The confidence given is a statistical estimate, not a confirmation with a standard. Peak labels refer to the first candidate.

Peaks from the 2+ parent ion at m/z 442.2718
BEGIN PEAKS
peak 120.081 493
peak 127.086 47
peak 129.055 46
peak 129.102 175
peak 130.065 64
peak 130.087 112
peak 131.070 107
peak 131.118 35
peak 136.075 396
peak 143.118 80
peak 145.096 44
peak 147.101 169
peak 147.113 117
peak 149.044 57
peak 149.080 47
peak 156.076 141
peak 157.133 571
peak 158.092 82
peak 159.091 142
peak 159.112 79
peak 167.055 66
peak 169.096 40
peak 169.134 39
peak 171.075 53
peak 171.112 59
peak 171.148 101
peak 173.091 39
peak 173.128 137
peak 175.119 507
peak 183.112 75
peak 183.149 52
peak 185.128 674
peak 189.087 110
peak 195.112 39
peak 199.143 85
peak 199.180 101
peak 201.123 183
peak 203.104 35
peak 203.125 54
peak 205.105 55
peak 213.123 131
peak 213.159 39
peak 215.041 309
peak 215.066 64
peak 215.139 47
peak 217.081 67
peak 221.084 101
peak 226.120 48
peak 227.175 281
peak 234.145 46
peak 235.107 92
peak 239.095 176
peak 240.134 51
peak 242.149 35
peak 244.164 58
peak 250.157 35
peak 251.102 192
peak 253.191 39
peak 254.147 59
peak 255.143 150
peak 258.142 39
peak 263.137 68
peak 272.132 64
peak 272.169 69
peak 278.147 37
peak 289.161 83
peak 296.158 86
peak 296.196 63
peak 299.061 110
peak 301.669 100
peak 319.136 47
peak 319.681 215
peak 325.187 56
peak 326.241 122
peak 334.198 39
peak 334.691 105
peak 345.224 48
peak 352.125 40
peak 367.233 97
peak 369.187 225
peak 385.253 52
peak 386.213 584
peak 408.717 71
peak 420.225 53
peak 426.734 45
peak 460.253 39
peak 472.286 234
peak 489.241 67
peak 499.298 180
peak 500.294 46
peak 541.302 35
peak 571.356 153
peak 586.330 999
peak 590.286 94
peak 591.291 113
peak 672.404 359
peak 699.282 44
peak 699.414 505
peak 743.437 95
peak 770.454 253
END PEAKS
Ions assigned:
y1: 175.119
y2: 289.161
y3: 386.213
y4: 499.298
y5: 586.330
y6: 699.414
y7: 770.454
b2: 185.128
y1-NH3: 158.092
y2-NH3: 272.132
y3-NH3: 369.187
b4-H2O: 367.233
a2: 157.133
int IPN: 325.187
Potential peptides: {"LAISIPNR": "99%"}
Theoretical neutral mass: 882.5287 Da
Mass error: +0.4 ppm
Intensity explained: 37%
Cleavages seen: 7 of 7
Protein's organism: Mus musculus
Measured neutral mass: 882.529 Da

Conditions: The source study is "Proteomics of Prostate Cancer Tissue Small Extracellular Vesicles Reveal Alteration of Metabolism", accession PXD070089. The sample comes from Mus musculus. The study compares the proteome of small extracellular vesicles isolated from orthotopic prostate tumours in nude mice with those from normal prostate tissue, to find metabolic changes linked to prostate cancer. Tumours came from implanted luciferase-labelled prostate cancer cells, and tissues were harvested after four weeks. Sample details: material: prostate tissue small extracellular vesicles; extract: ultracentrifugation with iodixanol density cushion. Digest: trypsin. Acquisition: HCD on Q Exactive HF.